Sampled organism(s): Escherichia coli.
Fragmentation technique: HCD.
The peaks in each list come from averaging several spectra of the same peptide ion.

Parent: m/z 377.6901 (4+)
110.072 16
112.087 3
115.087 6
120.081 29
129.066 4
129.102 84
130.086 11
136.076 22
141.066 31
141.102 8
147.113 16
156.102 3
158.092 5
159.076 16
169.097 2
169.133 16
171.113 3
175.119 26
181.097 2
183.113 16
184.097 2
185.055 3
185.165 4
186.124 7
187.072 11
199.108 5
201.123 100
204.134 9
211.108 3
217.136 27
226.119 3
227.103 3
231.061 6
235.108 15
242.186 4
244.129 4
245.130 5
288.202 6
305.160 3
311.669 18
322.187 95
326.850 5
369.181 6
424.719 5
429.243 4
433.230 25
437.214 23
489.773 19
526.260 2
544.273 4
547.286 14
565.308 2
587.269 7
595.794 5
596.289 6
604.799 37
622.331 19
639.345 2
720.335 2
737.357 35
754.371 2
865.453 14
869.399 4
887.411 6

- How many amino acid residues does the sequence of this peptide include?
  Its length is 13 residues.

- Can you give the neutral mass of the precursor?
  The neutral mass is 1506.731 Da, from (m/z − 1.00728) × 4.

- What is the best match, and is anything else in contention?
  * ADLDDIKDGKDFR	0.99

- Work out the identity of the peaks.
  Imm-R-NH3 = 112.087 | Imm-F = 120.081 | y1-NH3 = 158.092 | a2 = 159.076 | y1 = 175.119 | internal GK = 186.124 | b2 = 187.072 | internal DD = 231.061 | internal IK = 242.186 | internal KD = 244.129 | y2-NH3 = 305.160 | y5++ = 311.669 | y2 = 322.187 | y8+++ = 326.850 | y6++ = 369.181 | y7-NH3++ = 424.719 | internal KDGK = 429.243 | y7++ = 433.230 | y3 = 437.214 | y8++ = 489.773 | y9++ = 547.286 | y4 = 565.308 | y10-H2O++ = 595.794 | y10-NH3++ = 596.289 | y10++ = 604.799 | y5 = 622.331 | y6-NH3 = 720.335 | y6 = 737.357 | parent++ = 754.371 | y7 = 865.453

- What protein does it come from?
  3-hydroxy-5-phosphonooxypentane-2,4-dione thiolase (lsrF, P76143), residues 2 to 14.

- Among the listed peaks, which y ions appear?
  y1, y2, y3, y4, y5, y6, y7, y8, y9 and y10.

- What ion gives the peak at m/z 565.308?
  The ion y4 accounts for m/z 565.308: the last 4 residues (KDFR), charge 1+.

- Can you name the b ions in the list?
  b2.